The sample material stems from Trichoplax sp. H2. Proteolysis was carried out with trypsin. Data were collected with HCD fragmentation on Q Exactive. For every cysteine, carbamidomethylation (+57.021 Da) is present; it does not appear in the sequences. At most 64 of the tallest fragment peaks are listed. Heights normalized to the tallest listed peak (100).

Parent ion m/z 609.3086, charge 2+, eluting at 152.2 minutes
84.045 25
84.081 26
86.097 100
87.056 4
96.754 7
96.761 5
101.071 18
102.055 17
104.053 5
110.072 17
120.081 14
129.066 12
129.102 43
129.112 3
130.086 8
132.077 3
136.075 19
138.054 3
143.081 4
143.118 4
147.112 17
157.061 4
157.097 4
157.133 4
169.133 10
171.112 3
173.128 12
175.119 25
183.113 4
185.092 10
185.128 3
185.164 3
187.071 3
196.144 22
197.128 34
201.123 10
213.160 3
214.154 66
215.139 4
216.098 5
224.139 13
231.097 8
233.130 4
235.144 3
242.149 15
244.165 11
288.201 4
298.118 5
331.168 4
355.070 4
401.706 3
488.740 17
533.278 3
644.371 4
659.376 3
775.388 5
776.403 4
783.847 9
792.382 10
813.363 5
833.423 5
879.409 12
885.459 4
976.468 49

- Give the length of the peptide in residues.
  10 amino acid residues.

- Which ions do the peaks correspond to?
  * 175.119 = y1
* 288.201 = y2
* 533.278 = y4
* 792.382 = y6
* 879.409 = y7
* 976.468 = y8
* 488.740 = y8^2
* 242.149 = b2
* 224.139 = b2-H2O
* 101.071 = a1
* 214.154 = a2
* 157.097 = internal-PS-CO
* 185.092 = internal-PS
* 84.045 = imm Q-NH3
* 86.097 = imm L/I
* 87.056 = imm N
* 104.053 = imm M
* 129.112 = imm R

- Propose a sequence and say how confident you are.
  QIPSCVNMLR, high

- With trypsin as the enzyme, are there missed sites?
  Zero missed sites.

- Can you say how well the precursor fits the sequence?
  The theoretical m/z is 609.3101, which gives an error of -2.5 ppm.

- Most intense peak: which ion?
  Peak m/z 86.097 -> imm L/I: the immonium ion of leucine or isoleucine.